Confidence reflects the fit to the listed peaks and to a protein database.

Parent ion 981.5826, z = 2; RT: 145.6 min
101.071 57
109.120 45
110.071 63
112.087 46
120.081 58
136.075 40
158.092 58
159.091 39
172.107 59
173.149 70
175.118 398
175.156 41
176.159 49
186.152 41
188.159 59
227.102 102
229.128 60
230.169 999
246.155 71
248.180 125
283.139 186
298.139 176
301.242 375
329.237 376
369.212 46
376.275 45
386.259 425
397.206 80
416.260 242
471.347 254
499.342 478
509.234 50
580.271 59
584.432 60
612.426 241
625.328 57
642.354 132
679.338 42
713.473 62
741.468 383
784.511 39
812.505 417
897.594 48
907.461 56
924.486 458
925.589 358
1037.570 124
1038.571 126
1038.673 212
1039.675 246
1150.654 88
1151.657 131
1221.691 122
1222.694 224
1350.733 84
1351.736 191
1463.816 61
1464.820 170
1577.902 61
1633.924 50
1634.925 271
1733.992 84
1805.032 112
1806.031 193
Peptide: [TMT6plex]-VGLLEALLPGQPEAVAR
Estimated probability: 0.99
Mods: a TMT 6/10/11-plex tag on the N-terminus
Molecular formula: C86[13C]4H153N22[15N]O25
Calculated mass: 1961.1513 Da
Mass error: -0.3 ppm
Intensity explained: 78%
Bonds covered: 12 of 16
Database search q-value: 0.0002
Residues the ladder does not order: P9-Q11, P12-E13, A14-V15
What each peak is: 101.071 [imm. Q], 112.087 [imm. R-17], 158.092 [y1-17], 175.118 [y1], 227.102 [PE internal], 229.128 [y2-17], 230.169 [cleaved tag], 246.155 [y2], 283.139 [PGQ internal], 298.139 [PEA internal], 301.242 [a1], 329.237 [b1], 386.259 [b2], 397.206 [PEAV internal], 416.260 [y4], 471.347 [a3], 499.342 [b3], 509.234 [PGQPE internal], 580.271 [PGQPEA internal], 584.432 [a4], 612.426 [b4], 625.328 [y6-17], 642.354 [y6], 713.473 [a5], 741.468 [b5], 784.511 [a6], 812.505 [b6], 897.594 [a7], 907.461 [y9-17], 924.486 [y9], 925.589 [b7], 1037.570 [y10], 1038.571 [y10 M+1], 1038.673 [b8], 1039.675 [b8 M+1], 1150.654 [y11], 1221.691 [y12], 1350.733 [y13], 1463.816 [y14], 1633.924 [y16]

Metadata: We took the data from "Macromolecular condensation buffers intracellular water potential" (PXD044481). Species of origin: Mus musculus. Sample details: material: primary lung fibroblasts; tmt channels: control, hypoosmotic, hyperosmotic, low temperature, high temperature (duplicates) mixed in one run. Digest: trypsin. The mass spectrometer used was Q Exactive, with HCD as the fragmentation method.